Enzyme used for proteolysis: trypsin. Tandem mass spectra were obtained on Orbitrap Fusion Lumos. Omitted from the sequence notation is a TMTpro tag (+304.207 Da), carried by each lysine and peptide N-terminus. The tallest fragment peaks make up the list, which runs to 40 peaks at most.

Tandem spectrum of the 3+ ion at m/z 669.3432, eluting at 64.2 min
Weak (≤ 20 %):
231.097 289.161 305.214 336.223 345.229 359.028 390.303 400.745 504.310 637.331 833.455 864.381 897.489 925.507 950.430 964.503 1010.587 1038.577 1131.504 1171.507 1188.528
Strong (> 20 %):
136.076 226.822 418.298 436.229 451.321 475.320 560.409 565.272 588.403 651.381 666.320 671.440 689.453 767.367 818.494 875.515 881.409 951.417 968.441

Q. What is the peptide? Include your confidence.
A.
* LGITEGYSNTTEFNR - firm

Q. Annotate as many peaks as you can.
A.
136.08  immonium Y
231.10  internal-TE
289.16  y2
305.21  cleaved tag
390.30  a1
418.30  b1
436.23  y3
475.32  b2
560.41  a3
565.27  y4
588.40  b3
666.32  y5
671.44  b4-H2O
689.45  b4
767.37  y6
818.49  b5
864.38  y7-NH3
875.52  b6
881.41  y7
950.43  y8-H2O
951.42  y8-NH3
968.44  y8
1010.59  a7
1038.58  b7
1131.50  y9
1171.51  y10-NH3
1188.53  y10

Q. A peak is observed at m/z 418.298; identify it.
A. Identity of m/z 418.298: b1 - the first residue (L), charge 1+.

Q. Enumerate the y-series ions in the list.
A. y2, y3, y4, y5, y6, y7, y8, y9 and y10.

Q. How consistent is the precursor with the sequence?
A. Compared with the calculated m/z (669.3432), the error amounts to 0.0 ppm.